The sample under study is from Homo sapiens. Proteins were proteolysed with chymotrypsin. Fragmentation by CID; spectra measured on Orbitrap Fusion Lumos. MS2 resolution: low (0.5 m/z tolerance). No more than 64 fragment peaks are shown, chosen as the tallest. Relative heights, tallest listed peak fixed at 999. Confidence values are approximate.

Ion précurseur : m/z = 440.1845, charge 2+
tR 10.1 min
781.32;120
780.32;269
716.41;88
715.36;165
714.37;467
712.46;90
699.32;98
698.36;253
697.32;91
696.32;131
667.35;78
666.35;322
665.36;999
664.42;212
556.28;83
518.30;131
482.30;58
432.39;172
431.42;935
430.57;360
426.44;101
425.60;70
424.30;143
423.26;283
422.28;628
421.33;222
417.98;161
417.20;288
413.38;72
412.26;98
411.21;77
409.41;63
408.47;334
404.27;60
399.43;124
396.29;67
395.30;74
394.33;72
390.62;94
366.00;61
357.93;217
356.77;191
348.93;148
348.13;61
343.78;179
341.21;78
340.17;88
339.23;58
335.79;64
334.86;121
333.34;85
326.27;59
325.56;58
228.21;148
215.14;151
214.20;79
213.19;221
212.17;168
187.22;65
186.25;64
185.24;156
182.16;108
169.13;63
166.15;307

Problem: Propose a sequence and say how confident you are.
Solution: VDM(ox)GHSAF (0.95)

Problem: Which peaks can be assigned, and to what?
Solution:
  166.15 y1
  187.22 a2
  215.14 b2
  333.34 y6++
  431.42 precursor-H2O++
  518.30 y5
  556.28 b5
  665.36 y6
  666.35 y6 iso1
  696.32 b7-H2O
  714.37 b7
  715.36 b7 iso1
  780.32 y7
  781.32 y7 iso1

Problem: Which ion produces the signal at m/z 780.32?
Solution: The signal at m/z 780.32 corresponds to y7, namely the last 7 residues (DMGHSAF), charge 1+.

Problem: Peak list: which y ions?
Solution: y1, y5, y6 and y7.

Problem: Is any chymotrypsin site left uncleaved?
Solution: Missed sites: 0.